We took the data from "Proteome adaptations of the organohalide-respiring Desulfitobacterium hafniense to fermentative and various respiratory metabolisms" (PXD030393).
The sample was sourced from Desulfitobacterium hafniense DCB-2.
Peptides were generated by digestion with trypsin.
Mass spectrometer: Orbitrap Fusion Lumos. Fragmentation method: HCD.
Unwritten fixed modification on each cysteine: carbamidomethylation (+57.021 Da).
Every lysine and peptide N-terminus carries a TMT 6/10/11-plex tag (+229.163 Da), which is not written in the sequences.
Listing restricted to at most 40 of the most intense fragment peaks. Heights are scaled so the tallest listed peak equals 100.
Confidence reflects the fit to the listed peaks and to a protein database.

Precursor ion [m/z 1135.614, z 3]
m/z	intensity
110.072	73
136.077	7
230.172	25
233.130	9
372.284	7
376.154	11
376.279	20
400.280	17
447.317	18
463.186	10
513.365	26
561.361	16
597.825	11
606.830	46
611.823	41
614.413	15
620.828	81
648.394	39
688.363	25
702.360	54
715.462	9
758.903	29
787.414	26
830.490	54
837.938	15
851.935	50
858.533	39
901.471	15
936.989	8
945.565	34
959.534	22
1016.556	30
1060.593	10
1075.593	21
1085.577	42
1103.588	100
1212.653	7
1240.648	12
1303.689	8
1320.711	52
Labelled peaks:
m/z 376.279: y1+ +K
m/z 447.317: y2+ +A
m/z 561.361: y3+ +N
m/z 648.394: y4+ +S
m/z 858.533: y6+ +PI
m/z 945.565: y7+ +S
m/z 1060.593: y8+ +D
m/z 1320.711: y10+ +PY
m/z 400.280: b2+ +GL
m/z 513.365: b3+ +I
m/z 614.413: b4+ +T
m/z 715.462: b5+ +T
m/z 830.490: b6+ +D
m/z 959.534: b7+ +E
m/z 1016.556: b8+ +G
m/z 1103.588: b9+ +S
m/z 1240.648: b10+ +H
m/z 620.828: b10++
m/z 702.360: b11++ +Y
m/z 758.903: b12++ +L
m/z 787.414: b13++ +G
m/z 851.935: b14++ +E
m/z 901.471: b15++ +V
m/z 936.989: b16++ +A
m/z 1303.689: y10-NH3+
m/z 1085.577: b9-H2O+
m/z 611.823: b10-H2O++
m/z 372.284: a2+
m/z 1075.593: a9+
m/z 1212.653: a10+
m/z 376.154: internal PYD
m/z 463.186: internal PYDS
m/z 110.072: Imm-H
m/z 136.077: Imm-Y
m/z 230.172: tag ion
Proposed sequence: GLITTDEGSHYLGEVALVPYDSPISNAK
Chance of being right: 99%
Could also be: none close
Chemical formula: C147[13C]8H244N34[15N]2O49
Calculated monoisotopic mass: 3403.7917 Da
Explained intensity: 91%
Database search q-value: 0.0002
From protein: Peptidase M29 aminopeptidase II (Dhaf_2902, B8FYK2)
Organism: Desulfitobacterium hafniense